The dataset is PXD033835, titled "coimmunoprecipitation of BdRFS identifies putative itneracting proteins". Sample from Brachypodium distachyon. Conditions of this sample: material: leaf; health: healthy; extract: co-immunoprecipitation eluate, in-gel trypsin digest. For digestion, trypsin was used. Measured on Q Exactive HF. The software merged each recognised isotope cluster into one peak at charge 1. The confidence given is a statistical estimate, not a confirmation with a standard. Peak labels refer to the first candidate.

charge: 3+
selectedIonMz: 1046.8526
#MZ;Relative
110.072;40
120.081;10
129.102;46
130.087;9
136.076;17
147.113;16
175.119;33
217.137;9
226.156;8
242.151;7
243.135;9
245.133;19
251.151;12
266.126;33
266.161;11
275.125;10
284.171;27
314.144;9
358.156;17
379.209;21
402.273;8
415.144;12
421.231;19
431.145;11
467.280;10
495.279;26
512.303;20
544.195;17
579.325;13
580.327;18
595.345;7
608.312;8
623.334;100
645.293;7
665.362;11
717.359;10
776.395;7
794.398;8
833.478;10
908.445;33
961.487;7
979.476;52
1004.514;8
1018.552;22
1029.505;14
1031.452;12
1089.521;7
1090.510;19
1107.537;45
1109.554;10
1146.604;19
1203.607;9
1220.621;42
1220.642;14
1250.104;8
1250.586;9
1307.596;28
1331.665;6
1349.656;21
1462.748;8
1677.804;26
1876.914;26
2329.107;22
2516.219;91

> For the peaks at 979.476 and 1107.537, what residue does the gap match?
Observed difference: 128.061. Matching residue: glutamine (Q). Residue mass: 128.059.

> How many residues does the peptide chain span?
28 residues long.

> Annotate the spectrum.
147.113 [y1 +K], 284.171 [y2 +H], 421.231 [y3 +H], 665.362 [y5 +ML], 794.398 [y6 +E], 908.445 [y7 +N], 979.476 [y8 +A], 1107.537 [y9 +Q], 1220.621 [y10 +I], 1349.656 [y11 +E], 1462.748 [y12 +L], 2516.219 [y23], 245.133 [b2 +IM], 495.279 [b4 +IH], 623.334 [b5 +Q], 833.478 [b7 +PL], 1018.552 [b10 +GGA], 1146.604 [b11 +Q], 129.102 [y1-H2O], 130.087 [y1-NH3], 266.161 [y2-H2O], 776.395 [y6-H2O], 1089.521 [y9-H2O], 1090.510 [y9-NH3], 1250.104 [y23-NH3++], 217.137 [a2], 467.280 [a4], 242.151 [internal IQ], 243.135 [internal LE], 251.151 [internal IH], 266.126 [internal HQ], 275.125 [internal HH], 314.144 [internal QGQ], 379.209 [internal IHQ], 110.072 [Imm-H]

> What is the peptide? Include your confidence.
IMIHQPLGGAQGQETDLEIQANEMLHHK, confident

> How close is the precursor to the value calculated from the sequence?
Using the theoretical m/z of 1046.8535, one obtains an error of -0.8 ppm.

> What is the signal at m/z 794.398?
The ion observed at m/z 794.398 is y6. It represents the last 6 residues (EMLHHK), charge 1+.

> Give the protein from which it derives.
ATP-dependent Clp protease proteolytic subunit (LOC100831676, I1H672), residues 198 to 225.

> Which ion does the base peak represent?
m/z 623.334: b5, the first 5 residues (IMIHQ), charge 1+.